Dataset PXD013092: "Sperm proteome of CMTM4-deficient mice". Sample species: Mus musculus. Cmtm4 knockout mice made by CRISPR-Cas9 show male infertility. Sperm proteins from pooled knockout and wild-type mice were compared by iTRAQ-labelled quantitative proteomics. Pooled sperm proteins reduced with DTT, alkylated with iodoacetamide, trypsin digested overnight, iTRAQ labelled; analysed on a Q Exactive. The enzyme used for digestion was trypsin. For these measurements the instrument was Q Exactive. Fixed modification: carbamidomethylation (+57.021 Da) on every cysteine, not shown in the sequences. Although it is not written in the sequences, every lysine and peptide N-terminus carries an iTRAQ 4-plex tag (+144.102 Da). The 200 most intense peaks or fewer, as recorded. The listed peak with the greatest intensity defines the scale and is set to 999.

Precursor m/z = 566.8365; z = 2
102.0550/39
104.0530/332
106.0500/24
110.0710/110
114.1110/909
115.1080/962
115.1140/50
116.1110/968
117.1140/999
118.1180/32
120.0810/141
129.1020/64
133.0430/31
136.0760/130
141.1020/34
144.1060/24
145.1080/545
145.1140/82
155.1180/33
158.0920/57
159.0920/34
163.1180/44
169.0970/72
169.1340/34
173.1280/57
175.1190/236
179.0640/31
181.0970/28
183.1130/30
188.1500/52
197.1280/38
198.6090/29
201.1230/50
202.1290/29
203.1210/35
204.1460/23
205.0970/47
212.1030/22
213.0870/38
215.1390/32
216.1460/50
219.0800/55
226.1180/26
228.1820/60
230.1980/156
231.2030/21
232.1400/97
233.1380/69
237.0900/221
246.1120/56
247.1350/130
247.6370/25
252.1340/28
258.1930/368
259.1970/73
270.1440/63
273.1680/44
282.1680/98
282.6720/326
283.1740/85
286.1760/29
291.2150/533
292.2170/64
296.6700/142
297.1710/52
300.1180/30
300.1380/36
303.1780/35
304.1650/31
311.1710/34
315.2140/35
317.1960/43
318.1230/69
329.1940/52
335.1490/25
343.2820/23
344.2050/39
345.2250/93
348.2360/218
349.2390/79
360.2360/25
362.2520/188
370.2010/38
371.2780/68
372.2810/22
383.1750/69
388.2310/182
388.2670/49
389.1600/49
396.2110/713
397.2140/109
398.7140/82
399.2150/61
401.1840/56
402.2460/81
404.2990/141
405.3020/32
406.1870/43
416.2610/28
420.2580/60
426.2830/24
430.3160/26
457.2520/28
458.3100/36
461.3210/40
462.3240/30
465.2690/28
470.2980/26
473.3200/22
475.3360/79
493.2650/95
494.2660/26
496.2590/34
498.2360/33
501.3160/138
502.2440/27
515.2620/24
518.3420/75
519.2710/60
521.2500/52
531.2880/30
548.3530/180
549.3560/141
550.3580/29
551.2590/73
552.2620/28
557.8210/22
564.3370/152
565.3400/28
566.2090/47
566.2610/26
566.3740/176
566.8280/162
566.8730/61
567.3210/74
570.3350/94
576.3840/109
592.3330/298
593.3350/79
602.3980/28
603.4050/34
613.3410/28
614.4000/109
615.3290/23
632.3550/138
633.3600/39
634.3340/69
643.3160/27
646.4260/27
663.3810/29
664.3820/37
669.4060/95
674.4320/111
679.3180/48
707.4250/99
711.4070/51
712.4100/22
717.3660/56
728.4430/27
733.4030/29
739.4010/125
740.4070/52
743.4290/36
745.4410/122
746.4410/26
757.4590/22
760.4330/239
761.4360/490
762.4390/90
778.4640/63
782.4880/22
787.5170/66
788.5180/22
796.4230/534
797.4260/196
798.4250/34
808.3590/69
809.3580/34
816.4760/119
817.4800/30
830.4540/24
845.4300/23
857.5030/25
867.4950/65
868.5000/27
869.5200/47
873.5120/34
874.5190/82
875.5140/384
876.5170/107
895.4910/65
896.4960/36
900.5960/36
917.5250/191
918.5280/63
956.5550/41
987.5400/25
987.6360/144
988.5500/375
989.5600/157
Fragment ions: 175.1190 -> y1, 335.1490 -> y2, 406.1870 -> y3, 519.2710 -> y4, 632.3550 -> y5, 745.4410 -> y6, 816.4760 -> y7, 917.5250 -> y8, 216.1460 -> b1, 317.1960 -> b2, 388.2310 -> b3, 501.3160 -> b4, 614.4000 -> b5, 158.0920 -> y1-NH3, 318.1230 -> y2-NH3, 389.1600 -> y3-NH3, 502.2440 -> y4-NH3, 615.3290 -> y5-NH3, 188.1500 -> a1, 360.2360 -> a3, 473.3200 -> a4, 133.0430 -> immonium C(cam), 145.1080 -> whole tag, 114.1110 -> tag reporter, 115.1080 -> tag reporter, 115.1140 -> tag reporter, 116.1110 -> tag reporter, 117.1140 -> tag reporter, 118.1180 -> tag reporter+i, 633.3600 -> y5+i, 746.4410 -> y6+i, 817.4800 -> y7+i, 918.5280 -> y8+i
Sequences that fit:
#1 ATAILLACR (highly likely)
Cleavages seen: 8 of 8 | Taxon: Mus musculus | Stretches of unproven order: none